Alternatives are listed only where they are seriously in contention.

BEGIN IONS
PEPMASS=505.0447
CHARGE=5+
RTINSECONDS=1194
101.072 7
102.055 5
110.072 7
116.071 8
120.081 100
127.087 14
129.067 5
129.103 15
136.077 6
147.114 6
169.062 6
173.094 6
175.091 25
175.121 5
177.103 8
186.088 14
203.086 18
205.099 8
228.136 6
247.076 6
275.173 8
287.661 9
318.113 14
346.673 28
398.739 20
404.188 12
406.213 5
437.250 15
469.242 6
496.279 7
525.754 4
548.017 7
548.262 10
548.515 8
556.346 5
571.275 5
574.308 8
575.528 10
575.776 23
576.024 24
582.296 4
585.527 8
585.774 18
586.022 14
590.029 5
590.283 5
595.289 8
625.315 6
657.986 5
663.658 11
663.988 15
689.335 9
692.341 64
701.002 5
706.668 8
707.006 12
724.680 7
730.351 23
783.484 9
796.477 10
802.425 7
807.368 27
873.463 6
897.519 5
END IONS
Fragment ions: 175.12 -> y(1) | 437.25 -> y(3) | 574.31 -> y(4) | 287.66 -> y(4)^2 | 689.34 -> y(5) | 802.43 -> y(6) | 873.46 -> y(7) | 582.30 -> y(15)^3 | 625.32 -> y(16)^3 | 663.66 -> y(17)^3 | 706.67 -> y(18)^3 | 730.35 -> y(19)^3 | 205.10 -> b(2) | 404.19 -> b(4) | 177.10 -> a(2) | 101.07 -> imm. Q | 102.06 -> imm. E | 110.07 -> imm. H | 120.08 -> imm. F | 136.08 -> imm. Y | 663.99 -> y(17)^3 isotope | 707.01 -> y(18)^3 isotope
Rank 1: FGQAEDEARKDGNTEALDHYVR (confidence 99%)
Modifications: none
Precursor error: +9.6 ppm
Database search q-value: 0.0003
Protein match: DUF4398 domain-containing protein (C3Y92_08880, A0A4P6HJE8)
Residues: 57-78
Observed mass: 2520.187 Da

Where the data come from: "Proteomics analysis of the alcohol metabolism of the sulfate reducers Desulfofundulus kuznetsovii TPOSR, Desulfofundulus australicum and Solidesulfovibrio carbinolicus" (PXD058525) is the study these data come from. The digest was prepared with trypsin. Fragment spectra were generated by HCD and measured on Orbitrap Exploris 480.